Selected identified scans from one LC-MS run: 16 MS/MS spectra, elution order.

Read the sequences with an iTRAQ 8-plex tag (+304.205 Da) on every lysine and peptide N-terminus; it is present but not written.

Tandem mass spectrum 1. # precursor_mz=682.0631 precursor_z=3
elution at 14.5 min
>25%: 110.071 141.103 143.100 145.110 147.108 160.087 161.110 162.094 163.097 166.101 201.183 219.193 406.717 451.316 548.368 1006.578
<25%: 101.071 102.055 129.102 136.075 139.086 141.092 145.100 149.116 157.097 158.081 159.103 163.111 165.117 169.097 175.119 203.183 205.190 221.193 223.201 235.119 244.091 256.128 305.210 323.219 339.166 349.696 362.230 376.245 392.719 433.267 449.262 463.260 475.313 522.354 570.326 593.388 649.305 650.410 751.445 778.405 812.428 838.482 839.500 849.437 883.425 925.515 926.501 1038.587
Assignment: GAHQNIIPASTGAAK
Probability: 99%
Precursor error: -0.6 ppm; Share of listed intensity explained: 28%
Peak identities: 451.316 [y1 +K], 522.354 [y2 +A], 593.388 [y3 +A], 650.410 [y4 +G], 838.482 [y6 +ST], 1006.578 [y8 +PA], 362.230 [b1 +G], 433.267 [b2 +A], 570.326 [b3 +H], 349.696 [b4^2+ +Q], 812.428 [b5 +N], 406.717 [b5^2+], 925.515 [b6 +I], 463.260 [b6^2+], 1038.587 [b7 +I], 256.128 [internal-PAS], 101.071 [imm Q], 110.071 [imm H], 305.210 [intact tag]

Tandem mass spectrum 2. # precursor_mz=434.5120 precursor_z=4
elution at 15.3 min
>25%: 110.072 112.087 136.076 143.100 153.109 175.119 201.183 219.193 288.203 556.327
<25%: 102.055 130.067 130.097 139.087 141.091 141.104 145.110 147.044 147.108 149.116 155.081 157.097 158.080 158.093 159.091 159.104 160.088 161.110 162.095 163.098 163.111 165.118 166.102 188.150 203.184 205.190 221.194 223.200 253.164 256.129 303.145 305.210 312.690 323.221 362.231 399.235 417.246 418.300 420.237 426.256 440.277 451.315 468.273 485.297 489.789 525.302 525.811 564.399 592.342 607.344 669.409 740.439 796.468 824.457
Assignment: YRPGTVALREIR
Probability: 99%
Precursor error: -1.1 ppm; Share of listed intensity explained: 36%
Peak identities: 175.119 [y1 +R], 288.203 [y2 +I], 417.246 [y3 +E], 253.164 [y6^3+ +ALR], 556.327 [y10^2+], 468.273 [b1 +Y], 312.690 [b2^2+ +R], 489.789 [b6^2+], 525.302 [b7^2+ +A], 158.093 [y1-NH3], 399.235 [y3-H2O], 669.409 [y5-NH3], 740.439 [y6-NH3], 607.344 [b2-NH3], 440.277 [a1], 256.129 [internal-PGT], 102.055 [imm E], 112.087 [imm R-NH3], 136.076 [imm Y], 305.210 [intact tag]

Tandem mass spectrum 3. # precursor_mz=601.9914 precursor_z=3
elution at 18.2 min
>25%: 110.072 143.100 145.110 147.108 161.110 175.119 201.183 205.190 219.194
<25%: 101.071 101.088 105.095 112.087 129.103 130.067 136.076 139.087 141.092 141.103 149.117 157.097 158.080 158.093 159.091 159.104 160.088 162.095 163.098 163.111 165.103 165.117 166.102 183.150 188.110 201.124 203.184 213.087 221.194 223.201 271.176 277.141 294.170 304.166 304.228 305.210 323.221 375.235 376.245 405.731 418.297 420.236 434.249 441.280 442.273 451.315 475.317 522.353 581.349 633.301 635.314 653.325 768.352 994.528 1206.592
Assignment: HRPDLIDYDSLR
Probability: 99%
Precursor error: -3.2 ppm; Share of listed intensity explained: 25%
Peak identities: 175.119 [y1 +R], 375.235 [y3 +SL], 653.325 [y5 +YD], 768.352 [y6 +D], 994.528 [y8 +LI], 1206.592 [y10 +PD], 442.273 [b1 +H], 405.731 [b4^2+ +RPD], 158.093 [y1-NH3], 271.176 [y2-NH3], 635.314 [y5-H2O], 581.349 [b2-NH3], 110.072 [imm H], 112.087 [imm R-NH3], 136.076 [imm Y], 305.210 [intact tag]

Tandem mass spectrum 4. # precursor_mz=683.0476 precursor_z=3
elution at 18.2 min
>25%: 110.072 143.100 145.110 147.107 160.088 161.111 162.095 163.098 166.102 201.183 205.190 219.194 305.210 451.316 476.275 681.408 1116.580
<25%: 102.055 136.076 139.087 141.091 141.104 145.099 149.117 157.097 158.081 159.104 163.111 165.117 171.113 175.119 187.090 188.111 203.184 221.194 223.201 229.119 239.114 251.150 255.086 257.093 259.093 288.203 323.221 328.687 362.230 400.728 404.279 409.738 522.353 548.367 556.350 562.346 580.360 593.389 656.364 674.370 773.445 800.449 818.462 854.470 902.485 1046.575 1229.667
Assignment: GNPTVEVDLHTEK
Probability: 99%
Precursor error: +0.1 ppm; Share of listed intensity explained: 36%
Peak identities: 451.316 [y1 +K], 580.360 [y2 +E], 681.408 [y3 +T], 818.462 [y4 +H], 409.738 [y4^2+], 1046.575 [y6 +DL], 362.230 [b1 +G], 476.275 [b2 +N], 674.370 [b4 +PT], 773.445 [b5 +V], 902.485 [b6 +E], 1116.580 [b8 +VD], 1229.667 [b9 +L], 562.346 [y2-H2O], 800.449 [y4-H2O], 400.728 [y4-H2O^2+], 656.364 [b4-H2O], 102.055 [imm E], 110.072 [imm H], 305.210 [intact tag]

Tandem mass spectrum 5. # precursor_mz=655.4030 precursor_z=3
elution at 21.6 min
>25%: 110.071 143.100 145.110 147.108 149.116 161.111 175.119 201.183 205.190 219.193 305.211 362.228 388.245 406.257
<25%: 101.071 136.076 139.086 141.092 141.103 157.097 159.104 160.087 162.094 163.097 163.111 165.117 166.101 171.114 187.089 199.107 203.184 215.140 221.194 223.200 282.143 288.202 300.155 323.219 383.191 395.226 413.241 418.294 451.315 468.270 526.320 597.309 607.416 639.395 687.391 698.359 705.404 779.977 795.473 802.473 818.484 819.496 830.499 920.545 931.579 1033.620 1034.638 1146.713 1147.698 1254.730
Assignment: TPTTILLTPDRK
Probability: 99%
Precursor error: -2.8 ppm; Share of listed intensity explained: 21%
Peak identities: 451.315 [y1 +K], 607.416 [y2 +R], 819.496 [y4 +PD], 920.545 [y5 +T], 1033.620 [y6 +L], 1146.713 [y7 +L], 779.977 [y11^2+], 406.257 [b1 +T], 705.404 [b4 +PTT], 818.484 [b5 +I], 931.579 [b6 +L], 802.473 [y4-NH3], 687.391 [b4-H2O], 305.211 [intact tag]

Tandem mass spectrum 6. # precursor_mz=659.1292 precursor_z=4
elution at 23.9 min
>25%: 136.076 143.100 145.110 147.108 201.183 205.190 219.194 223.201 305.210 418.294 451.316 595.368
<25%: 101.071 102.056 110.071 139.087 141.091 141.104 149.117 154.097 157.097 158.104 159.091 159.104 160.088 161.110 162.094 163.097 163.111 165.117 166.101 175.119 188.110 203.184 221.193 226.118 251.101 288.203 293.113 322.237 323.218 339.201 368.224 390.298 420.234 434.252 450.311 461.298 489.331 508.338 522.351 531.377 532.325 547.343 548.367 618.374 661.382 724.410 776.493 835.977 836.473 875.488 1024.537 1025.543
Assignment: INEKPQIISDYESGK
Probability: 99%
Precursor error: +1.4 ppm; Share of listed intensity explained: 28%; From protein: Endothelial differentiation-related factor 1 (A0A3Q1FFA6); Location: 99-113; Taxon: Acanthochromis polyacanthus
Peak identities: 451.316 [y1 +K], 508.338 [y2 +G], 595.368 [y3 +S], 724.410 [y4 +E], 418.294 [b1 +I], 661.382 [b3 +NE], 547.343 [b4^2+ +K], 390.298 [a1], 339.201 [internal-PQI], 101.071 [imm Q], 102.056 [imm E], 136.076 [imm Y], 305.210 [intact tag]

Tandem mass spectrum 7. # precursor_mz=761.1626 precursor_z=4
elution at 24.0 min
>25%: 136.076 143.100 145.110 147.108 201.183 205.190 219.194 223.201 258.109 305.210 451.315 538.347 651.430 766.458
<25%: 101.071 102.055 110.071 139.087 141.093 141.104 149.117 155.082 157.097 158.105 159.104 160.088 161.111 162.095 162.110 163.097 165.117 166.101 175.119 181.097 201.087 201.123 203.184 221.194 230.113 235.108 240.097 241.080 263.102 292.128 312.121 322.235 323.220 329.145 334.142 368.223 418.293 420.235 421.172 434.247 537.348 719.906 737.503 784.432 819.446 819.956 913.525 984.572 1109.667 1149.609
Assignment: KGTVDNSQQAYQEAFDISK
Probability: 99%
Precursor error: -0.7 ppm; Share of listed intensity explained: 36%; From protein: Tyrosine 3-monooxygenase/tryptophan 5-monooxygenase activation protein beta (A0A3Q1EXP1); Location: 139-157; Taxon: Acanthochromis polyacanthus
Peak identities: 451.315 [y1 +K], 538.347 [y2 +S], 651.430 [y3 +I], 766.458 [y4 +D], 913.525 [y5 +F], 984.572 [y6 +A], 737.503 [b1 +K], 1109.667 [b5], 719.906 [b8^2+ +NSQ], 819.446 [b10^2+ +QA], 329.145 [internal-VDN], 421.172 [internal-YQE], 101.071 [imm Q], 102.055 [imm E], 136.076 [imm Y], 305.210 [intact tag]

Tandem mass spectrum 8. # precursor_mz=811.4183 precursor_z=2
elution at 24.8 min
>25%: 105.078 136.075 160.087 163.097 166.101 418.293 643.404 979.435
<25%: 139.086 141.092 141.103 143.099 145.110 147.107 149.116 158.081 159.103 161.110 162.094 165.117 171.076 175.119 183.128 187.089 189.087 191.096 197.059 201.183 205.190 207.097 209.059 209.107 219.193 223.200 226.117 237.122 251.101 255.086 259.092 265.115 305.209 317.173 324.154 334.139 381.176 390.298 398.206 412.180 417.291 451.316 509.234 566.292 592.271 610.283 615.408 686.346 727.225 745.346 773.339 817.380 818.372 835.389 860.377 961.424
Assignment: LPQPPEGQTYST
Probability: 90%
Precursor error: -5.0 ppm; Share of listed intensity explained: 35%; From protein: Ubiquitin-conjugating enzyme E2 variant 2 (A0A3Q1FYY5); Location: 134-145; Taxon: Acanthochromis polyacanthus
Peak identities: 207.097 [y2 +ST], 979.435 [y9], 418.293 [b1 +L], 643.404 [b3 +PQ], 189.087 [y2-H2O], 961.424 [y9-H2O], 390.298 [a1], 615.408 [a3], 324.154 [internal-PPE], 381.176 [internal-PPEG], 412.180 [internal-PEGQ], 509.234 [internal-PPEGQ], 610.283 [internal-PPEGQT], 136.075 [imm Y]

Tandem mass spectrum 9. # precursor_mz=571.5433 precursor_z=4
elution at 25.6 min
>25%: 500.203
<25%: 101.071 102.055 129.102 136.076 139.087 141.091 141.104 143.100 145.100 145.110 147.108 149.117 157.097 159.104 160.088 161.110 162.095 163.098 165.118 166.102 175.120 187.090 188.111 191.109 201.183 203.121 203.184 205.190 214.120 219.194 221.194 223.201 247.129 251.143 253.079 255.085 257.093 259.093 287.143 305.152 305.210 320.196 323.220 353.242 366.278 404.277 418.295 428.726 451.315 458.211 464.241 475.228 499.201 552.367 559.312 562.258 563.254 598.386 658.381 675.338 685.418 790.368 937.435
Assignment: GTGGVDTAAVGGVFDISNADR
Probability: 90%
Precursor error: -0.2 ppm; Share of listed intensity explained: 12%
Peak identities: 175.120 [y1 +R], 475.228 [y4 +NAD], 562.258 [y5 +S], 675.338 [y6 +I], 790.368 [y7 +D], 937.435 [y8 +F], 559.312 [b4-H2O], 658.381 [b5-H2O], 305.210 [intact tag]

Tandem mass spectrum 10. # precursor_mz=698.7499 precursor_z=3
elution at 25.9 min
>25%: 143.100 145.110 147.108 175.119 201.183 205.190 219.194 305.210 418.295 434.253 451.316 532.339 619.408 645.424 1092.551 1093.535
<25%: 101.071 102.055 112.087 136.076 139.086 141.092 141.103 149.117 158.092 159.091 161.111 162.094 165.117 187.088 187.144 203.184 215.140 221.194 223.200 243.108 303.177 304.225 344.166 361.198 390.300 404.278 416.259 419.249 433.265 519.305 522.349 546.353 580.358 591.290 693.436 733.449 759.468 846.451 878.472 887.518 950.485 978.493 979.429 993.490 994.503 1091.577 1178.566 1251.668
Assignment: NLINQM(ox)LTINPAK
Probability: 90%
Precursor error: +7.2 ppm; Share of listed intensity explained: 20%
Peak identities: 451.316 [y1 +K], 522.349 [y2 +A], 619.408 [y3 +P], 733.449 [y4 +N], 419.249 [b1 +N], 532.339 [b2 +L], 645.424 [b3 +I], 759.468 [b4 +N], 887.518 [b5 +Q], 101.071 [imm Q], 305.210 [intact tag]

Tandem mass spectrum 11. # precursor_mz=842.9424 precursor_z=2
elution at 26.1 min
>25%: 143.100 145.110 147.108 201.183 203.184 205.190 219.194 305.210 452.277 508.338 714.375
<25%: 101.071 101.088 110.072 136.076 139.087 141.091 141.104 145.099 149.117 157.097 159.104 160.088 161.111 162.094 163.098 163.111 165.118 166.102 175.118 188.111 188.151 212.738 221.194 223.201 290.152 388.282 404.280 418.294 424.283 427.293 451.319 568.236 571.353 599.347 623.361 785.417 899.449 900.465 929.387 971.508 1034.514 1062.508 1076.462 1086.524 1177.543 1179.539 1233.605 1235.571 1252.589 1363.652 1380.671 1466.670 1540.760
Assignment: FFDANYDGK
Probability: 99%
Precursor error: -0.9 ppm; Share of listed intensity explained: 37%
Peak identities: 451.319 [y1 +K], 508.338 [y2 +G], 623.361 [y3 +D], 900.465 [y5 +NY], 971.508 [y6 +A], 1086.524 [y7 +D], 1233.605 [y8 +F], 452.277 [b1 +F], 599.347 [b2 +F], 714.375 [b3 +D], 785.417 [b4 +A], 899.449 [b5 +N], 1062.508 [b6 +Y], 1177.543 [b7 +D], 424.283 [a1], 571.353 [a2], 1034.514 [a6], 136.076 [imm Y], 305.210 [intact tag]

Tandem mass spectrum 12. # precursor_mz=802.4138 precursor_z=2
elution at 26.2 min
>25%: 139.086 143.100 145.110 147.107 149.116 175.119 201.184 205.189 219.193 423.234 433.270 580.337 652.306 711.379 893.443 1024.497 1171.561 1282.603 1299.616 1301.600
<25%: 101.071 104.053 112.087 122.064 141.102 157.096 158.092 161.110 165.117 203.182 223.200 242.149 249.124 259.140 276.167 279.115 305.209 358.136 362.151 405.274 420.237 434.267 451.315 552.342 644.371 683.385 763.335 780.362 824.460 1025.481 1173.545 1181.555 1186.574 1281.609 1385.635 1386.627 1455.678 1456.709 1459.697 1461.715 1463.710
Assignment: QFMIQGGDFTR
Probability: 99%
Precursor error: -0.0 ppm; Share of listed intensity explained: 51%; From protein: Peptidyl-prolyl cis-trans isomerase (A0A3Q1EUS0); Location: 99-109; Taxon: Acanthochromis polyacanthus
Peak identities: 175.119 [y1 +R], 276.167 [y2 +T], 423.234 [y3 +F], 652.306 [y6 +GGD], 780.362 [y7 +Q], 893.443 [y8 +I], 1024.497 [y9 +M], 1171.561 [y10 +F], 433.270 [b1 +Q], 580.337 [b2 +F], 711.379 [b3 +M], 824.460 [b4 +I], 158.092 [y1-NH3], 259.140 [y2-NH3], 763.335 [y7-NH3], 405.274 [a1], 552.342 [a2], 683.385 [a3], 242.149 [internal-IQ], 249.124 [internal-FT], 279.115 [internal-FM], 358.136 [internal-QGGD], 101.071 [imm Q], 104.053 [imm M], 112.087 [imm R-NH3], 305.209 [intact tag]

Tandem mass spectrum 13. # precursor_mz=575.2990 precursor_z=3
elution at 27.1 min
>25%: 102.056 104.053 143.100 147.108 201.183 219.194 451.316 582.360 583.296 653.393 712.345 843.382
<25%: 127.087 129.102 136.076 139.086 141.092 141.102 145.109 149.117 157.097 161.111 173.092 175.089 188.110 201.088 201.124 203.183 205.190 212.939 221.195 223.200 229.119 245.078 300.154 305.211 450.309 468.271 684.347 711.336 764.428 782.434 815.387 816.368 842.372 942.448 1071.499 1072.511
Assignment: YDEMVEAMK
Probability: 99%
Precursor error: -1.8 ppm; Share of listed intensity explained: 68%; From protein: 14-3-3 protein epsilon (YWHAE, A0A3Q1F165); Location: 20-28; Taxon: Acanthochromis polyacanthus
Peak identities: 451.316 [y1 +K], 582.360 [y2 +M], 653.393 [y3 +A], 782.434 [y4 +E], 468.271 [b1 +Y], 583.296 [b2 +D], 712.345 [b3 +E], 843.382 [b4 +M], 942.448 [b5 +V], 1071.499 [b6 +E], 764.428 [y4-H2O], 684.347 [a3], 815.387 [a4], 201.124 [internal-VE-CO], 229.119 [internal-VE], 245.078 [internal-DE], 300.154 [internal-VEA], 102.056 [imm E], 104.053 [imm M], 136.076 [imm Y], 305.211 [intact tag], 1072.511 [b6 iso1]

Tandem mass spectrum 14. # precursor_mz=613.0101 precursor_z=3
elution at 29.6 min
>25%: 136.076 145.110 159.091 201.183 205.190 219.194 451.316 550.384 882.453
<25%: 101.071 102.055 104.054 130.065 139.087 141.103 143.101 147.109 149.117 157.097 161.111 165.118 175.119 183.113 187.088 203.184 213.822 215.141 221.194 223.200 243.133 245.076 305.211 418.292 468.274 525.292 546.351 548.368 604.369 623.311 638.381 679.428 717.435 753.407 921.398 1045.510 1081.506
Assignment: YGIDEYLEVK
Probability: 99%
Precursor error: -2.5 ppm; Share of listed intensity explained: 41%; From protein: Succinate-semialdehyde dehydrogenase (A0A3Q1EYE5); Location: 472-481; Taxon: Acanthochromis polyacanthus
Peak identities: 451.316 [y1 +K], 550.384 [y2 +V], 679.428 [y3 +E], 468.274 [b1 +Y], 525.292 [b2 +G], 638.381 [b3 +I], 753.407 [b4 +D], 882.453 [b5 +E], 1045.510 [b6 +Y], 102.055 [imm E], 136.076 [imm Y], 305.211 [intact tag]

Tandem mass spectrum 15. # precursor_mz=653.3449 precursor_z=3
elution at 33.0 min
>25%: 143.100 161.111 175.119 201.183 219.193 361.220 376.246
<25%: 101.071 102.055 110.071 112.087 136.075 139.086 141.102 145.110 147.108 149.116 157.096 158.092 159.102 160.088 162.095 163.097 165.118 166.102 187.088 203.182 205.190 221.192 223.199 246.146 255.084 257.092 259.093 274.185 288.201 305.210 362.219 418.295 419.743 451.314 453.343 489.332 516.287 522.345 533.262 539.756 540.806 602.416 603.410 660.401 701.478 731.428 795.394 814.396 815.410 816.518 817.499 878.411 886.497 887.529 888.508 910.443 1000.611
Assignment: YSPEEVAM(ox)ATVTALR
Probability: 90%
Precursor error: -0.2 ppm; Share of listed intensity explained: 20%; From protein: Fructose-bisphosphate aldolase (A0A3Q1EBL1); Location: 244-258; Taxon: Acanthochromis polyacanthus
Peak identities: 175.119 [y1 +R], 288.201 [y2 +L], 660.401 [y6], 731.428 [y7 +A], 910.443 [b5], 158.092 [y1-NH3], 516.287 [y10-NH3^2+], 102.055 [imm E], 112.087 [imm R-NH3], 136.075 [imm Y], 305.210 [intact tag]

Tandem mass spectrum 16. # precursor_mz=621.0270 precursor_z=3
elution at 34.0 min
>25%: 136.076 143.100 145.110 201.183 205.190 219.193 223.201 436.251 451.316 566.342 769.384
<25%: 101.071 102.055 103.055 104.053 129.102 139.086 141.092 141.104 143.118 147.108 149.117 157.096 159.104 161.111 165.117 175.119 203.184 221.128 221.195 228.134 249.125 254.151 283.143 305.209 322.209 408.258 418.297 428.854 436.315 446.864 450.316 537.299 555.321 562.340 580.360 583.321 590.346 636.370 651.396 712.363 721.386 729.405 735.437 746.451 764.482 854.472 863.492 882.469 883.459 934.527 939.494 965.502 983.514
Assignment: MTVVQAYLAEK
Probability: 99%
Precursor error: -2.6 ppm; Share of listed intensity explained: 37%
Peak identities: 451.316 [y1 +K], 580.360 [y2 +E], 651.396 [y3 +A], 764.482 [y4 +L], 436.251 [b1 +M], 537.299 [b2 +T], 636.370 [b3 +V], 735.437 [b4 +V], 863.492 [b5 +Q], 934.527 [b6 +A], 562.340 [y2-H2O], 408.258 [a1], 101.071 [imm Q], 102.055 [imm E], 104.053 [imm M], 136.076 [imm Y], 305.209 [intact tag]

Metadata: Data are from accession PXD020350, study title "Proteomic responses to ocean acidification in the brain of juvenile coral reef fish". Origin (species): Acanthochromis polyacanthus. Sample details: material: whole brain; time: juvenile, 5 weeks old; extract: protein, tryptic peptides, SCX fractionated; mixed channels: control and elevated CO2 (short-term, long-term, inter-generational) for sensitive and tolerant parental phenotypes. Protease used: trypsin. The experiment used Q Exactive HF as its mass spectrometer.